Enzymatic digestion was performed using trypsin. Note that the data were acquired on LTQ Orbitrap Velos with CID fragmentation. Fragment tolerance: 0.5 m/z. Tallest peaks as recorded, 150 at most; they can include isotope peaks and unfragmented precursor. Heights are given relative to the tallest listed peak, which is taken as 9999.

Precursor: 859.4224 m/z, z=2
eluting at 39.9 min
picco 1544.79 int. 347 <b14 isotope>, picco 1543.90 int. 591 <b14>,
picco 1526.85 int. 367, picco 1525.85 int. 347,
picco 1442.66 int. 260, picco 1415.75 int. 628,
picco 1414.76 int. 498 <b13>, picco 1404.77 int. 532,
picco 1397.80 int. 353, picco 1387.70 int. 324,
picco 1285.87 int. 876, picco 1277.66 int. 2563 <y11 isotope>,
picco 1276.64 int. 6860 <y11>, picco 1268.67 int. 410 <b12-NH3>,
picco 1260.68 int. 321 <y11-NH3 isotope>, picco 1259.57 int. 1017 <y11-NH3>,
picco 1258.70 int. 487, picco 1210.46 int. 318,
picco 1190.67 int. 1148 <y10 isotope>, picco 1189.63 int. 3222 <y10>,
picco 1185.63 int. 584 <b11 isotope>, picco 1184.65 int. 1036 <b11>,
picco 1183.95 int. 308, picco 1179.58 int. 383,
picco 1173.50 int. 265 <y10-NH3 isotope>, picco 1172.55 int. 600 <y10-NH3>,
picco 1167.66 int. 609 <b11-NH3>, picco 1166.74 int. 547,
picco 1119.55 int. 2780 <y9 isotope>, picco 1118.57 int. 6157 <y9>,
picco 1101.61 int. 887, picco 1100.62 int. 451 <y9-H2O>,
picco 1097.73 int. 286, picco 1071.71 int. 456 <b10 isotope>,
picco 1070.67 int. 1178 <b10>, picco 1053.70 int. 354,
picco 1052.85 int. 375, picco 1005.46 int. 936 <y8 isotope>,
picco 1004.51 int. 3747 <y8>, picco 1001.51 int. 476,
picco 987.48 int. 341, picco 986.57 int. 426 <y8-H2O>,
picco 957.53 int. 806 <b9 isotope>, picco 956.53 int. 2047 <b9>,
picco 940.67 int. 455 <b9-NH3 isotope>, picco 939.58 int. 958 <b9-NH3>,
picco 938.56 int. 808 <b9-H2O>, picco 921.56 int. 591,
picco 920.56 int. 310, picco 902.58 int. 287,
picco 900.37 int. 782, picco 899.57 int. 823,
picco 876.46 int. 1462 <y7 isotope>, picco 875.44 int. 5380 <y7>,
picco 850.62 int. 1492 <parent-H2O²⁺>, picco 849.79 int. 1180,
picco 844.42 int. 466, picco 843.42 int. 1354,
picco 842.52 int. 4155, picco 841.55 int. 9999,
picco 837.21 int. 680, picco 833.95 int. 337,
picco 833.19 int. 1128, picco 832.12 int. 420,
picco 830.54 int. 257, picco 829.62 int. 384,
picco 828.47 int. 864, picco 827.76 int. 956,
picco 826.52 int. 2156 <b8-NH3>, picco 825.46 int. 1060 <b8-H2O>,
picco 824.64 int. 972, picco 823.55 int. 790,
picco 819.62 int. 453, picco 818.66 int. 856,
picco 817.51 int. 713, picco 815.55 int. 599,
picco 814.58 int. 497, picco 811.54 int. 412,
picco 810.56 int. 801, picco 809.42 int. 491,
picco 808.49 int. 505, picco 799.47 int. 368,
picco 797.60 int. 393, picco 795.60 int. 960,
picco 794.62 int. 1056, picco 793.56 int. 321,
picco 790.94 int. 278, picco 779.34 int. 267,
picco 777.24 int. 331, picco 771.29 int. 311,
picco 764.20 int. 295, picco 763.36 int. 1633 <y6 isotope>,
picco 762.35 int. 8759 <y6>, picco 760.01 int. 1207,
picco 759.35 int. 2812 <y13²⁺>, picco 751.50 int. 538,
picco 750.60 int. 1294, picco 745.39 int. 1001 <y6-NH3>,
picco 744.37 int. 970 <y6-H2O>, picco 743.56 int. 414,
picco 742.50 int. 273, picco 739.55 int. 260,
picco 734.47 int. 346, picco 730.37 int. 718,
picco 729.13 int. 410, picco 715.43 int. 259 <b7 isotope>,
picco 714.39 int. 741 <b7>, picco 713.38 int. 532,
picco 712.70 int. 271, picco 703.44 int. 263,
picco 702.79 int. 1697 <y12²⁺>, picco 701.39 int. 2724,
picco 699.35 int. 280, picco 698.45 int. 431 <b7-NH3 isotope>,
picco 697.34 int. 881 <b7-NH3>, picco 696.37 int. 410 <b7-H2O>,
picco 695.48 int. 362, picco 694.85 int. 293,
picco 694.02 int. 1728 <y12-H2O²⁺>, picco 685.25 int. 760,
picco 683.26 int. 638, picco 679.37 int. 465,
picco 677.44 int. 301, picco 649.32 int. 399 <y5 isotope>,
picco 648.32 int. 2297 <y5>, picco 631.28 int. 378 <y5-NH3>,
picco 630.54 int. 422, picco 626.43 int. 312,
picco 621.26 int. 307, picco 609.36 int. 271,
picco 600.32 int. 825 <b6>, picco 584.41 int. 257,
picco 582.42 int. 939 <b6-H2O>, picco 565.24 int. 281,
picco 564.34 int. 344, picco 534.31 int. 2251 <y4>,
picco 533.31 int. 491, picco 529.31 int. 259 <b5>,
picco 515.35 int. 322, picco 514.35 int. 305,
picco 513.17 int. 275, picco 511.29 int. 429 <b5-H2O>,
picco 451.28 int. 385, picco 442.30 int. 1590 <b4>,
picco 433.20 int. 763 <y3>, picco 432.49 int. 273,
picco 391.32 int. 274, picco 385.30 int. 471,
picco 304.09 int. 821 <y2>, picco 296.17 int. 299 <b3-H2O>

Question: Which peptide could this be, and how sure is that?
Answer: LSLQSANEINNTEER
Probability correct: 99%
Runners-up: -

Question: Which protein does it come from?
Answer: Flagellin (fliC, Q18CX7), residues 93 to 107.

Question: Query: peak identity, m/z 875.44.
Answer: m/z: 875.44 | Ion: y7 | Description: the last 7 residues (INNTEER), charge 1+